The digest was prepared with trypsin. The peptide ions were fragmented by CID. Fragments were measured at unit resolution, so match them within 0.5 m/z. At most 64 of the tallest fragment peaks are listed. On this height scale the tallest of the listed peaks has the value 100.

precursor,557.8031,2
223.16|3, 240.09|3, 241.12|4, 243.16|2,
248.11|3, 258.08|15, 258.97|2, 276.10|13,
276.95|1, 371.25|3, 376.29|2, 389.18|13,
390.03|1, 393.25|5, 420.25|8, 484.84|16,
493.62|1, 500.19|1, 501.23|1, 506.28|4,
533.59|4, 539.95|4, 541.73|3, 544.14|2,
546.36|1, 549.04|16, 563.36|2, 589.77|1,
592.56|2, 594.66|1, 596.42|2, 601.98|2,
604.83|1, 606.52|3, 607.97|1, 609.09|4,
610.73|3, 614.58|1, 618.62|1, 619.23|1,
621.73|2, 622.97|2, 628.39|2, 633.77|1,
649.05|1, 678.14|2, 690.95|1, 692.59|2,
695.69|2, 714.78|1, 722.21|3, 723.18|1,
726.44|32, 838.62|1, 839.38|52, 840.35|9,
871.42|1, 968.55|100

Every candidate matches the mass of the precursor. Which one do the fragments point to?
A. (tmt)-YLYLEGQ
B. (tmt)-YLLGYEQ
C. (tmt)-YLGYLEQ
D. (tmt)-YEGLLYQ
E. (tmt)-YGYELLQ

C: (tmt)-YLGYLEQ.

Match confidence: very high, 99%
Peak labels: [(258.08, "y2-18"), (276.10, "y2"), (371.25, "y3-18"), (389.18, "y3"), (390.03, "y3+i"), (393.25, "b1"), (506.28, "b2"), (549.04, "p-18^2"), (722.21, "y6"), (723.18, "y6+i"), (726.44, "b4"), (839.38, "b5"), (840.35, "b5+i"), (968.55, "b6")]